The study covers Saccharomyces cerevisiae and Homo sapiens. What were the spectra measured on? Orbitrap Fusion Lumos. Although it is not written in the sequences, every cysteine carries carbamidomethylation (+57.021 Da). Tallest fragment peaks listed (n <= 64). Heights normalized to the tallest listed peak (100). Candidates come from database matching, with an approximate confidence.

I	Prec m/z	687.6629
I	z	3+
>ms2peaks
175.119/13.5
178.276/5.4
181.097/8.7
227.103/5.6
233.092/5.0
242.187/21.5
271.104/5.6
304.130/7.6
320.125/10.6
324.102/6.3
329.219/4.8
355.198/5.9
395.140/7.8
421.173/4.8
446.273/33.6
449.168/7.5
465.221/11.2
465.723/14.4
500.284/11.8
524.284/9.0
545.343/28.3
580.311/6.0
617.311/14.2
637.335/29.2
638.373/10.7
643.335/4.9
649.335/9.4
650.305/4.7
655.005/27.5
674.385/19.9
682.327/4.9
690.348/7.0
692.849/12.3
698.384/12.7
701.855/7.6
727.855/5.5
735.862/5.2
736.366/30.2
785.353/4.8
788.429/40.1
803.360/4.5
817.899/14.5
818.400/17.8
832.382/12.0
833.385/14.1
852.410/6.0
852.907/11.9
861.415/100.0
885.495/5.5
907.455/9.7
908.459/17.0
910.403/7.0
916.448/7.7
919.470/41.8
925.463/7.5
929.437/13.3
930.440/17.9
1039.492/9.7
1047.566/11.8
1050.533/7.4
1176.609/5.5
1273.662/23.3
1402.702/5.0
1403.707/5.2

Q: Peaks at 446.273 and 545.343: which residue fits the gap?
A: The residue mass of valine (V) is 99.068, which matches the gap of 99.070.

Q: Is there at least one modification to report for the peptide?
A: Yes, this peptide carries phosphorylation on S5.

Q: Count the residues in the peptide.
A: A total of 17 residues.

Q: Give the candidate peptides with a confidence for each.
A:
* LKSYS(+79.97)EPEKMNEVGLTR [almost certain]

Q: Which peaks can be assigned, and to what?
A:
861.415,y(15)-H3PO4 2+
919.470,y(8)
788.429,y(7)
446.273,y(4)
736.366,y(13)-H3PO4 2+
637.335,y(11) 2+
545.343,y(5)
655.005,precursor-H3PO4 3+
1273.662,y(11)
242.187,b(2)
674.385,y(6)
818.400,y(14)-H3PO4 2+ M+1
817.899,y(14)-H3PO4 2+
175.119,y(1)
692.849,y(12)-H2O 2+
1047.566,y(9)
524.284,y(9) 2+
916.448,b(8)-H3PO4
701.855,y(12) 2+
925.463,y(16)-H3PO4 2+
690.348,b(6)-H3PO4
910.403,y(15) 2+
355.198,int. PEK
227.103,int. EP
1176.609,y(10)
1403.707,y(12) M+1
1402.702,y(12)
785.353,y(13) 2+
329.219,b(3)

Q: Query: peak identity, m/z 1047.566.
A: The peak at m/z 1047.566 comes from y(9), that is, the last 9 residues (KMNEVGLTR), charge 1+.

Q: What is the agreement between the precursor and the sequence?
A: The theoretical m/z is 687.6623, which gives an error of +0.9 ppm.

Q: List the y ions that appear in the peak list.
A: y1, y4, y5, y6, y7, y8, y9, y10, y11, y12, y13 and y15.